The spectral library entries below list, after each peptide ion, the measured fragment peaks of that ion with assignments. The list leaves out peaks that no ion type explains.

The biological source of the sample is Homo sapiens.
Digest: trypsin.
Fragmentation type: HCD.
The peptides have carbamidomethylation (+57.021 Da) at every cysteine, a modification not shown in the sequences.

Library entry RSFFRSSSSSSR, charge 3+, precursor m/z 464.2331
112.0869: 122 immonium R-NH3 / 120.0804: 133 immonium F / 157.1083: 60 y1-H2O / 158.0912: 126 y1-NH3 / 175.1184: 232 y1 / 245.1248: 50 y2-NH3 / 347.6935: 234 b5++ / 349.1829: 51 y3 / 363.2120: 34 a3 / 382.6956: 58 b6-NH3++
391.2086: 219 b3 / 418.7006: 30 y8-NH3++ / 434.7270: 30 b7++ / 436.2175: 154 y4 / 458.2293: 531 prec-H2O+++ / 458.5585: 999 prec-NH3+++ / 500.7537: 75 y9++ / 510.2816: 79 a4 / 521.7595: 62 b9++ / 523.2481: 140 y5
538.2817: 70 b4 / 556.7698: 63 b10-NH3++ / 565.2757: 154 b10++ / 574.2769: 142 y10++ / 599.7864: 76 b11-H2O++ / 608.7863: 204 b11++ / 610.2755: 214 y6 / 617.7940: 636 y11++ / 677.3581: 104 b5-NH3 / 697.3059: 299 y7
Confidence: 0.99